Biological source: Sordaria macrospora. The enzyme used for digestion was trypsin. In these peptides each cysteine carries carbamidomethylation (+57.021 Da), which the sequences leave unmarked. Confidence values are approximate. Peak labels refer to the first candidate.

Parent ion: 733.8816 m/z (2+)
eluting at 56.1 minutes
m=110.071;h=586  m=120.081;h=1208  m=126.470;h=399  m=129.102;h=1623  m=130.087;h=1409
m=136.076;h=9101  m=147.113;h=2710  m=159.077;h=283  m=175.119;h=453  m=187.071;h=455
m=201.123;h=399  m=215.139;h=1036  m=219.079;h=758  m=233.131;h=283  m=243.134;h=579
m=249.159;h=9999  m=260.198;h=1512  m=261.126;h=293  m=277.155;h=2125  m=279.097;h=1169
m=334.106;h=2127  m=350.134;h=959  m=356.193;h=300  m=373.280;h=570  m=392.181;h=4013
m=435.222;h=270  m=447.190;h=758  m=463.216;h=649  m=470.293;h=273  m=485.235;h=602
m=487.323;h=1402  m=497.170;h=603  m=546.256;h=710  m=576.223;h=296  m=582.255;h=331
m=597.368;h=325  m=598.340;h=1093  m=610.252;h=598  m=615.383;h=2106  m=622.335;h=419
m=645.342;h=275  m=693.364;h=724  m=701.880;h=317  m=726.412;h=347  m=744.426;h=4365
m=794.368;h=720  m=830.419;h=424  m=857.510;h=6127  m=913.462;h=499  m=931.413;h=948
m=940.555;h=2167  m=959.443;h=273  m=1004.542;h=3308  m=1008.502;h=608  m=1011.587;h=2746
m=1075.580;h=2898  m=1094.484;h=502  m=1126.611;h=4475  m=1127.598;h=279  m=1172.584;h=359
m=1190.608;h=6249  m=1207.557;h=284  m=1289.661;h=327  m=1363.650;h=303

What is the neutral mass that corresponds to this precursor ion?
(m/z − 1.00728) × 2 = 1465.749 Da.

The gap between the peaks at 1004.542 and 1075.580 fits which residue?
The distance between the peaks is 71.038, which fits the residue mass of alanine (A), 71.037.

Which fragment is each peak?
y1 +K at 147.113; y2 +I at 260.198; y3 +L at 373.280; y4 +N at 487.323; y5 +Q at 615.383; y6 +E at 744.426; y7 +L at 857.510; y8 +M[+15.9949] at 1004.542; y9 +A at 1075.580; y10 +D at 1190.608; b2 +LY at 277.155; b3 +D at 392.181; b4 +A at 463.216; b5 +M[+15.9949] at 610.252; b9 at 1094.484; b10 +L at 1207.557; y1-H2O at 129.102; y1-NH3 at 130.087; y4-NH3 at 470.293; y6-H2O at 726.412; y9-CH4SO at 1011.587; y10-CH4SO at 1126.611; y10-H2O at 1172.584; b5-CH4SO at 546.256; a2 at 249.159; a4 at 435.222; a5 at 582.255; precursor-CH4SO++ at 701.880; internal DA-CO at 159.077; internal DA at 187.071; internal LE-CO at 215.139; internal AM[+15.9949] at 219.079; internal M[+15.9949]L-CO at 233.131; internal LE at 243.134; internal M[+15.9949]L at 261.126; internal YD at 279.097; internal DAM[+15.9949] at 334.106; internal YDA at 350.134; internal QNL at 356.193; internal DAM[+15.9949]L at 447.190; internal LEQN at 485.235; internal YDAM[+15.9949] at 497.170; imm(Y) at 136.076

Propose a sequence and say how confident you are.
LYDAM[+15.9949]LEQNLIK (prob. 99%)

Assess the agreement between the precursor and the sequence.
The deviation from the calculated m/z of 733.8816 is 0.0 ppm.

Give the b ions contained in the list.
b2, b3, b4, b5, b9 and b10.